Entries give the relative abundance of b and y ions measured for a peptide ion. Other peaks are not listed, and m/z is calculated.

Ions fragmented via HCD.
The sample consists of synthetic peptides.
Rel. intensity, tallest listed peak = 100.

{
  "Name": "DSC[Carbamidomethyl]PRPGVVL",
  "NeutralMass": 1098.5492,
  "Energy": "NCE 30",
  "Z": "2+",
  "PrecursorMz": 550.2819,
  "ms2": [[132.10, 30, "y1"], [203.07, 8, "b2"], [231.17, 34, "y2"], [363.10, 9, "b3"], [385.67, 3, "b7 2+"], [435.20, 12, "b8 2+"], [449.25, 7, "y8 2+"], [484.31, 7, "y5"], [484.73, 8, "b9 2+"], [616.25, 12, "b5"], [640.41, 3, "y6"], [737.47, 100, "y7"], [770.33, 9, "b7"], [869.39, 96, "b8"], [897.50, 13, "y8"], [968.46, 32, "b9"]]
}

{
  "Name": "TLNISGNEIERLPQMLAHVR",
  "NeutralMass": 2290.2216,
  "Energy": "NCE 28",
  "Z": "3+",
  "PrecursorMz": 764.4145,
  "ms2": [[215.14, 17, "b2"], [329.18, 22, "b3"], [442.27, 4, "b4"], [476.26, 6, "y8 2+"], [482.28, 1, "y4"], [529.30, 1, "b5"], [610.86, 6, "y10 2+"], [675.38, 6, "y11 2+"], [726.41, 1, "y6"], [731.92, 6, "y12 2+"], [796.44, 6, "y13 2+"], [853.46, 6, "y14 2+"], [854.47, 3, "y7"], [881.97, 27, "y15 2+"], [925.49, 100, "y16 2+"], [951.52, 8, "y8"], [982.03, 30, "y17 2+"], [1039.05, 66, "y18 2+"], [1095.59, 1, "y19 2+"]]
}

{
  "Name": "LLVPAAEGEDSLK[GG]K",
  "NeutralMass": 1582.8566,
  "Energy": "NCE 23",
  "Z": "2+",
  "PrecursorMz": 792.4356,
  "ms2": [[227.18, 20, "b2"], [326.24, 8, "b3"], [565.37, 1, "b6"], [589.37, 1, "y4"], [629.82, 100, "y11 2+"], [679.35, 20, "y12 2+"], [694.41, 1, "b7"], [735.89, 1, "y13 2+"], [890.46, 4, "y7"], [1019.50, 4, "y8"], [1090.54, 3, "y9"], [1161.57, 2, "y10"], [1258.63, 33, "y11"], [1357.70, 1, "y12"]]
}

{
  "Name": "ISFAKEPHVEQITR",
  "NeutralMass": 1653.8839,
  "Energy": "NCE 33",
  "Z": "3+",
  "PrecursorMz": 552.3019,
  "ms2": [[175.12, 11, "y1"], [201.12, 30, "b2"], [276.17, 6, "y2"], [348.19, 4, "b3"], [373.21, 2, "y6 2+"], [389.25, 6, "y3"], [419.23, 3, "b4"], [441.74, 48, "y7 2+"], [455.74, 9, "b8 2+"], [490.27, 100, "y8 2+"], [517.31, 18, "y4"], [547.32, 1, "b5"], [554.79, 6, "y9 2+"], [569.80, 1, "b10 2+"], [618.84, 24, "y10 2+"], [646.35, 32, "y5"], [654.36, 36, "y11 2+"], [676.37, 8, "b6"], [727.89, 23, "y12 2+"], [745.42, 28, "y6"], [771.41, 33, "y13 2+"], [882.48, 5, "y7"], [910.48, 1, "b8"], [979.53, 49, "y8"], [1108.57, 10, "y9"], [1236.67, 2, "y10"]]
}

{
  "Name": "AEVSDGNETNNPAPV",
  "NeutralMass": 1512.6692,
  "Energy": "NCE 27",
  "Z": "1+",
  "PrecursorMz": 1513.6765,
  "ms2": [[215.14, 46, "y2"], [383.23, 35, "y4"], [497.27, 17, "y5"], [611.31, 9, "y6"], [673.28, 10, "b7"], [712.36, 9, "y7"], [802.32, 40, "b8"], [903.37, 20, "b9"], [1012.47, 10, "y10"], [1017.41, 28, "b10"], [1131.45, 100, "b11"], [1228.51, 15, "b12"], [1299.54, 61, "b13"]]
}

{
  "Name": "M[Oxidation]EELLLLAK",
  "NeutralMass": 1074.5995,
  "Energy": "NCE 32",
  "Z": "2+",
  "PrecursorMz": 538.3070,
  "ms2": [[147.11, 79, "y1"], [218.15, 100, "y2"], [277.09, 57, "b2"], [331.23, 71, "y3"], [406.13, 50, "b3"], [444.32, 83, "y4"], [519.21, 23, "b4"], [557.40, 73, "y5"], [632.30, 19, "b5"], [670.49, 83, "y6"], [745.38, 14, "b6"], [799.53, 92, "y7"], [928.57, 34, "y8"]]
}

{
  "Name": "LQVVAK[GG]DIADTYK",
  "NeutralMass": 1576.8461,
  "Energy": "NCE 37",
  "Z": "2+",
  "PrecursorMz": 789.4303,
  "ms2": [[147.11, 8, "y1"], [242.15, 100, "b2"], [310.18, 13, "y2"], [341.22, 27, "b3"], [411.22, 11, "y3"], [440.29, 2, "b4"], [526.25, 14, "y4"], [534.27, 2, "y8 2+"], [569.79, 2, "y9 2+"], [597.29, 18, "y5"], [710.37, 15, "y6"], [825.40, 21, "y7"], [1067.54, 10, "y8"], [1138.57, 19, "y9"], [1237.64, 14, "y10"], [1336.71, 7, "y11"]]
}

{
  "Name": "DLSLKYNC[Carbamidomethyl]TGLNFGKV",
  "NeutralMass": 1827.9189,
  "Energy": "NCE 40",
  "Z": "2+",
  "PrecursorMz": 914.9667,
  "ms2": [[118.09, 1, "y1"], [229.12, 100, "b2"], [246.18, 37, "y2"], [303.20, 35, "y3"], [316.15, 81, "b3"], [429.23, 6, "b4"], [450.27, 20, "y4"], [557.33, 2, "b5"], [564.31, 14, "y5"], [677.40, 4, "y6"], [720.39, 14, "b6"], [734.42, 6, "y7"], [792.38, 1, "b14 2+"], [834.44, 5, "b7"], [835.47, 6, "y8"], [995.50, 4, "y9"], [1109.54, 4, "y10"], [1152.54, 2, "b10"], [1272.60, 4, "y11"]]
}

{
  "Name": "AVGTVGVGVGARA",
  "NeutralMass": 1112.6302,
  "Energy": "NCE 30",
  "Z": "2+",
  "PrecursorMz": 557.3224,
  "ms2": [[171.11, 25, "b2"], [228.13, 9, "b3"], [317.19, 2, "y3"], [329.18, 20, "b4"], [374.21, 15, "y4"], [393.24, 3, "y9 2+"], [428.25, 7, "b5"], [473.28, 8, "y5"], [485.27, 5, "b6"], [512.80, 16, "b12 2+"], [521.80, 23, "y12 2+"], [530.30, 64, "y6"], [584.34, 3, "b7"], [629.37, 16, "y7"], [686.39, 100, "y8"], [785.46, 40, "y9"], [886.51, 5, "y10"], [943.53, 56, "y11"]]
}

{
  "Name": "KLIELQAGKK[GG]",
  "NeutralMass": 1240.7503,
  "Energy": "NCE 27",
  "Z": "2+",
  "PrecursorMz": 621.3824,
  "ms2": [[242.19, 26, "b2"], [261.16, 63, "y1"], [355.27, 32, "b3"], [389.25, 12, "y2"], [446.27, 45, "y3"], [484.31, 19, "b4"], [517.31, 44, "y4"], [597.40, 29, "b5"], [645.37, 42, "y5"], [725.46, 17, "b6"], [758.45, 68, "y6"], [796.49, 26, "b7"], [853.51, 13, "b8"], [887.49, 80, "y7"], [981.61, 43, "b9"], [1000.58, 100, "y8"], [1113.66, 47, "y9"]]
}

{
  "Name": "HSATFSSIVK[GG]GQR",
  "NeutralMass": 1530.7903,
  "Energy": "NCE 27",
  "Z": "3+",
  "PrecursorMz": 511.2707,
  "ms2": [[175.12, 17, "y1"], [225.10, 11, "b2"], [301.67, 10, "y4 2+"], [303.18, 6, "y2"], [351.21, 29, "y5 2+"], [360.20, 87, "y3"], [397.18, 12, "b4"], [407.75, 8, "y6 2+"], [544.25, 19, "b5"], [586.81, 6, "b10 2+"], [602.34, 100, "y4"], [631.28, 13, "b6"], [701.41, 89, "y5"], [718.32, 40, "b7"], [814.49, 9, "y6"], [831.40, 25, "b8"], [901.52, 8, "y7"], [930.47, 10, "b9"], [988.55, 4, "y8"]]
}

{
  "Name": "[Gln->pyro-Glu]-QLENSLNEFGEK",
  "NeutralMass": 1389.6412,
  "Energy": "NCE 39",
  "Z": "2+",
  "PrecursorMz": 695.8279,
  "ms2": [[147.11, 74, "y1"], [225.12, 56, "b2"], [276.16, 19, "y2"], [333.18, 100, "y3"], [354.17, 22, "b3"], [462.23, 6, "y8 2+"], [468.21, 5, "b4"], [480.25, 97, "y4"], [555.24, 30, "b5"], [609.29, 34, "y5"], [723.33, 69, "y6"], [836.41, 30, "y7"], [923.45, 25, "y8"], [1037.49, 6, "y9"]]
}

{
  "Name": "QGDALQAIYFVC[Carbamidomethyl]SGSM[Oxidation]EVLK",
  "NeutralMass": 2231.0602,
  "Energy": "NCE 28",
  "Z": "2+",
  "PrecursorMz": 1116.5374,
  "ms2": [[260.20, 12, "y2"], [301.11, 18, "b3"], [372.15, 18, "b4"], [485.24, 29, "b5"], [613.29, 12, "b6"], [684.33, 29, "b7"], [779.40, 24, "y7"], [797.42, 29, "b8"], [866.43, 24, "y8"], [960.48, 24, "b9"], [1026.46, 65, "y9"], [1107.55, 94, "b10"], [1125.53, 47, "y10"], [1206.62, 12, "b11"], [1272.60, 59, "y11"], [1435.66, 100, "y12"], [1548.74, 24, "y13"], [1619.78, 29, "y14"], [1747.84, 12, "y15"]]
}